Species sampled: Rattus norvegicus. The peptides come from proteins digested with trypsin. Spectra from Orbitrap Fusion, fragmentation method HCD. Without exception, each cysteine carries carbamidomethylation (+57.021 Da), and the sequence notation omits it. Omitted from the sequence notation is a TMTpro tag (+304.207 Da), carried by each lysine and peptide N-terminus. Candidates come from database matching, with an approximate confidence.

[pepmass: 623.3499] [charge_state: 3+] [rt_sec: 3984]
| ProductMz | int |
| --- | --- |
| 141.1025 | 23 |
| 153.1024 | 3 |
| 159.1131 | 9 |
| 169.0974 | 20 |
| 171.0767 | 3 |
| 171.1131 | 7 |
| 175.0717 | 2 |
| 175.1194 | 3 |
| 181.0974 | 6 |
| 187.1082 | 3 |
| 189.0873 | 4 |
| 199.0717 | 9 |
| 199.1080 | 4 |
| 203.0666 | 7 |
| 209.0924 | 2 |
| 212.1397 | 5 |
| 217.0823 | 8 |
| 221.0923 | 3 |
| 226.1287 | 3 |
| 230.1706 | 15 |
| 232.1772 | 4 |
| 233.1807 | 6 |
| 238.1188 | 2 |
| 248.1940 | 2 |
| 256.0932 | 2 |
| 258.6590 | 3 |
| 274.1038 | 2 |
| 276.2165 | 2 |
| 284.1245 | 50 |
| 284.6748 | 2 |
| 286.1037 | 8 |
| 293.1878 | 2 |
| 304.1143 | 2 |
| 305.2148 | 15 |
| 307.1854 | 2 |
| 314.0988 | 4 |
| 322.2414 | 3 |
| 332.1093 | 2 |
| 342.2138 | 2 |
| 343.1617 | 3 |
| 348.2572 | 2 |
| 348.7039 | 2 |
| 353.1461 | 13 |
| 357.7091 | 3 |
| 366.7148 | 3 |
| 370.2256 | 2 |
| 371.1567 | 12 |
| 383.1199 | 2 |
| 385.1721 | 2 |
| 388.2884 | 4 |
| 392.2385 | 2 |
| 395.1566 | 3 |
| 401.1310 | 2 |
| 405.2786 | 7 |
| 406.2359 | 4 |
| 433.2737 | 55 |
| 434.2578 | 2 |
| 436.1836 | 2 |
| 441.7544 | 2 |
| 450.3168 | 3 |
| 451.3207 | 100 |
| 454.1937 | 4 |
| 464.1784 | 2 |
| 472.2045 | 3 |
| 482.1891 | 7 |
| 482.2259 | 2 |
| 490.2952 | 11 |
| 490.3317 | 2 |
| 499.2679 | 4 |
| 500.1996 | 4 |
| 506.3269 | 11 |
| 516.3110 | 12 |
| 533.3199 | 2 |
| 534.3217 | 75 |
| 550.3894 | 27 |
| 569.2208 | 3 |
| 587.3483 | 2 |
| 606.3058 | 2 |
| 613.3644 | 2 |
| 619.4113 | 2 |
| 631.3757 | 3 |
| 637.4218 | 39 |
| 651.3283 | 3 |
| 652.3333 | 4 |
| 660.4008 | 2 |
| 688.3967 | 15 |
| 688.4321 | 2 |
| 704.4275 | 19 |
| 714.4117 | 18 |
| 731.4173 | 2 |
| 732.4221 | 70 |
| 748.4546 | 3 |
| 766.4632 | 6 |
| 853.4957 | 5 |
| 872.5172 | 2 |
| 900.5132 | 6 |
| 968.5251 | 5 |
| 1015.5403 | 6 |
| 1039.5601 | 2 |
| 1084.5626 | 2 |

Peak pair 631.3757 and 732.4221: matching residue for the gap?
That is a gap of 101.0464, so it matches threonine (T) (residue mass 101.0477).

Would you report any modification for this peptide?
Negative.

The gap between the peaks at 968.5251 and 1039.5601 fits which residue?
Here the gap is 71.0350, a match for alanine (A) with its residue mass of 71.0371.

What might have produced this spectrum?
  QTPTPADSESVK (99%)

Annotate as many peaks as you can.
141.1025 = internal-PA-CO; 159.1131 = internal-SV-CO; 169.0974 = internal-PA; 171.1131 = internal-TP-CO; 175.0717 = internal-DS-CO; 181.0974 = internal-TP-H2O; 187.1082 = internal-SV; 189.0873 = internal-SE-CO; 199.0717 = internal-SE-H2O; 199.1080 = internal-TP; 203.0666 = internal-DS; 217.0823 = internal-SE; 256.0932 = internal-ADS-H2O; 274.1038 = internal-ADS; 284.1245 = internal-PAD; 286.1037 = internal-SES-H2O; 304.1143 = internal-SES; 305.2148 = cleaved tag; 314.0988 = internal-DSE-H2O; 332.1093 = internal-DSE; 371.1567 = internal-PADS; 385.1721 = internal-TPAD; 405.2786 = a1; 433.2737 = b1; 451.3207 = y1; 482.2259 = internal-PTPAD; 500.1996 = internal-PADSE; 506.3269 = a2; 516.3110 = b2-H2O; 534.3217 = b2; 550.3894 = y2; 613.3644 = b3-H2O; 619.4113 = y3-H2O; 631.3757 = b3; 637.4218 = y3; 704.4275 = a4; 714.4117 = b4-H2O; 732.4221 = b4; 748.4546 = y4-H2O; 766.4632 = y4; 853.4957 = y5; 872.5172 = a6; 900.5132 = b6; 968.5251 = y6; 1015.5403 = b7; 1039.5601 = y7; 1084.5626 = b8-H2O

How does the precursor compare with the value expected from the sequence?
Theory gives m/z 623.3467; the error is then +5.1 ppm.

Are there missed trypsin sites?
Missed cleavages: none.